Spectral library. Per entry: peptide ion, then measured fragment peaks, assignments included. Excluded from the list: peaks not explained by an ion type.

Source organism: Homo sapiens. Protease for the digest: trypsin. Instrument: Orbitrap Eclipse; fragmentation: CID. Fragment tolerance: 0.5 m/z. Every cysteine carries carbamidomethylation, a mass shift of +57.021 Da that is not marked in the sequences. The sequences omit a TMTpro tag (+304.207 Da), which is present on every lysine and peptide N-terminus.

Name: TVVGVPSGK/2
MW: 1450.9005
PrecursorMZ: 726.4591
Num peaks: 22
406.24 7 b1
451.37 7 y1
505.31 14 b2
508.36 5 y2
595.31 5 y3
604.43 22 b3
605.40 4 b3 isotope
661.41 22 b4
662.39 6 b4 isotope
674.48 3 y4-H2O
692.45 100 y4
693.58 19 y4 isotope
717.50 11 prec-H2O²⁺
732.52 8 a5
760.52 72 b5
761.55 9 b5 isotope
791.45 7 y5
848.55 29 y6
849.55 7 y6 isotope
947.63 13 y7
1001.50 4 b8
1046.72 8 y8
Confidence: firm

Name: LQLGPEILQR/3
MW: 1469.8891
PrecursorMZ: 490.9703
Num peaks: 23
303.22 11 y2
358.77 82 b4²⁺
378.37 100 y6²⁺
406.83 54 y7²⁺
416.24 19 y3
417.28 4 y3 isotope
418.34 6 b1
463.31 54 y8²⁺
471.85 12 b6²⁺
528.37 40 b7²⁺ or b2-H2O
546.41 41 b2
547.36 6 b2 isotope
584.97 28 b8²⁺
658.43 5 y5
659.47 27 b3
660.49 7 b3 isotope
716.48 52 b4
717.47 11 b4 isotope
755.48 59 y6
756.45 14 y6 isotope
812.50 15 y7
925.60 5 y8
942.62 4 b6
Confidence: firm